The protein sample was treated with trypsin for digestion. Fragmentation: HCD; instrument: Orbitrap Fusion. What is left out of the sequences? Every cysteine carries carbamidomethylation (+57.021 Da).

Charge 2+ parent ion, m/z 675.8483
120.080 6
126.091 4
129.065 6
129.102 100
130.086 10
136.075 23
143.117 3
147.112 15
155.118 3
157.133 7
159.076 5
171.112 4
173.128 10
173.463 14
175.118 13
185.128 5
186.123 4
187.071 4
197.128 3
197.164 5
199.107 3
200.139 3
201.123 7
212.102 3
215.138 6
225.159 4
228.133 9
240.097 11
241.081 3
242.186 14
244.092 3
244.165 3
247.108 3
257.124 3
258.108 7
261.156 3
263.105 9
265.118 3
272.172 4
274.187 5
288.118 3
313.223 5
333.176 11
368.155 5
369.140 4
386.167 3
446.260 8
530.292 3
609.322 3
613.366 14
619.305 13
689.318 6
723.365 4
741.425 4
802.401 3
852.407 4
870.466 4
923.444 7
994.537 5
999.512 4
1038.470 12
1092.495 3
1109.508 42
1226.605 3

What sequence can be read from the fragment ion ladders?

The precursor at m/z 675.8483, charge 2+, has a neutral mass of 1349.682 Da.

The y ions, taken from the C-terminus, build up from water plus a proton (19.018):
y1 147.112: +128.094 = K
y ion 333.176: +186.064 = possibly W, or A + D, or E + G
y ion 446.260: +113.084 = L/I
y ion 609.322: +163.062 = Y
y ion 723.365: +114.043 = N
y ion 852.407: +129.042 = E
y ion 923.444: +71.037 = A
y ion 1038.470: +115.026 = D
y ion 1109.508: +71.038 = A
Gap between the last y ion and the whole peptide (MH+): 241.18 = possibly K + L/I

b ladder from the N-terminus, baseline proton = 1.007:
b2 242.186: +241.179 = possibly K + L/I
b3 313.223: +71.037 = A

Sequence with mass gaps: [241.179 Da]ADAENYL[186.064 Da]K. Leu and Ile weigh the same, so both are written L.

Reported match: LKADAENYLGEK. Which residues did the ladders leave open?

241.179 = LK (calculated 241.179)
186.064 = GE (calculated 186.064)
The peptide's calculated mass is 1349.683 Da.

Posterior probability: 0.99
Interpreted peaks: {"147.112": "y_1", "333.176": "y_3", "446.260": "y_4", "609.322": "y_5", "723.365": "y_6", "852.407": "y_7", "923.444": "y_8", "1038.470": "y_9", "1109.508": "y_10", "619.305": "y_11 2+", "242.186": "b_2", "313.223": "b_3", "129.102": "y_1-H2O", "130.086": "y_1-NH3", "225.159": "b_2-NH3", "258.108": "internal ADA", "136.075": "Y immonium"}